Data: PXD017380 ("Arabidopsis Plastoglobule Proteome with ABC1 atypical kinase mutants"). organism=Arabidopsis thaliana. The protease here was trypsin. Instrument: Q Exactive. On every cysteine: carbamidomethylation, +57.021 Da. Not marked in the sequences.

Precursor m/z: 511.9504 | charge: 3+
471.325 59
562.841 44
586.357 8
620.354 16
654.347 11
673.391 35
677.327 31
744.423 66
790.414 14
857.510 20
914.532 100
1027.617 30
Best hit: FFDPLGLASDPVKK
Posterior probability: 99%
Also possible: none found
PTMs: none | Precursor mass error: +3.6 ppm | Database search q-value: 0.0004 | From protein: Chlorophyll a-b binding protein CP29.2, chloroplastic (LHCB4.2, Q9XF88) | Residues: 219-232 | Organism: Arabidopsis thaliana | Observed mass: 1532.829 Da | Order not fixed by the main ion series: P11-K14
Matched peaks:
* 471.33 = y4
* 586.36 = y5
* 673.39 = y6
* 744.42 = y7
* 857.51 = y8
* 914.53 = y9
* 1027.62 = y10
* 562.84 = y11²⁺
* 620.35 = y12²⁺
* 677.33 = b6
* 790.41 = b7